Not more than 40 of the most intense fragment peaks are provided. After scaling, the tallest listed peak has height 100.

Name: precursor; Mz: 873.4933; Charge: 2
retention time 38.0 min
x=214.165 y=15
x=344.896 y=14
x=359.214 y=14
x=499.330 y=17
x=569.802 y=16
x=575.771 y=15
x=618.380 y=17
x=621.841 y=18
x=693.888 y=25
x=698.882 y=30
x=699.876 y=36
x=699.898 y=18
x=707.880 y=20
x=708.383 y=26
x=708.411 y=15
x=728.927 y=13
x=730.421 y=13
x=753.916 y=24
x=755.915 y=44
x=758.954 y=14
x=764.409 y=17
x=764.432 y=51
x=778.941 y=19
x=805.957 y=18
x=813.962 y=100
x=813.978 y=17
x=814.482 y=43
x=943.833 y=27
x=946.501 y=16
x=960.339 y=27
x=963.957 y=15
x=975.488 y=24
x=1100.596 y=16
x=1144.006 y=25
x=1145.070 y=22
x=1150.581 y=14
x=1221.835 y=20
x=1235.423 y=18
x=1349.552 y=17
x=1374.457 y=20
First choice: APAMFNIRNIGKTLVT
Conf.: 0.90
Modified residues: none
Monoisotopic mass: 1744.9658 Da
Mass error: +3.6 ppm
Cleavages seen: 5 of 15
Source protein: Small ribosomal subunit protein eS1 (Rps3a, P97351)
Location: 35-50
Organism: Mus musculus
Observed mass: 1744.972 Da
Explained peaks: 618.380: y(6), 698.882: b(13)-H2O++, 707.880: b(13)++, 708.383: b(13)++ iso1, 753.916: y(13)++, 755.915: b(14)-NH3++, 764.432: b(14)++, 813.962: b(15)++

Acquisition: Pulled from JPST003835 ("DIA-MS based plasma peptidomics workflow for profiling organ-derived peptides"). Origin (species): Mus musculus. The study builds a DIA-MS peptidomics workflow for mouse plasma, using organ-derived peptides to make empirical spectral libraries. Peptide extracts from plasma and eleven organs were acquired by DDA and DIA, used to build libraries, and then applied to plasma DIA data. Sample details: material: liver; extract: endogenous peptide extract. These are peptides measured without any protease digest. Measurements were performed with timsTOF HT as the instrument.